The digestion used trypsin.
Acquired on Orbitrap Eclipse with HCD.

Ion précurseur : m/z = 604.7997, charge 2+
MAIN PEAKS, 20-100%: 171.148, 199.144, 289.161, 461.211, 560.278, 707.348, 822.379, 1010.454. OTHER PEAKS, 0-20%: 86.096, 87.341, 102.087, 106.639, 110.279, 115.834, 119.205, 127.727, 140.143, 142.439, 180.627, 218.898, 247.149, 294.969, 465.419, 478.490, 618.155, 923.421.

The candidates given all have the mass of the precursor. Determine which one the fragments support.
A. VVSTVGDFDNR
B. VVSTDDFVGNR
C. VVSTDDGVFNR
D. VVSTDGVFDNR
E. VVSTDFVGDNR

E (VVSTDFVGDNR). Matched b and y ions by option: 5 for A, 6 for B, 6 for C, 6 for D and 8 for E.

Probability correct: 0.99
Peak annotations:
289.16 y(2)
461.21 y(4)
560.28 y(5)
707.35 y(6)
822.38 y(7)
923.42 y(8)
1010.45 y(9)
199.14 b(2)
171.15 a(2)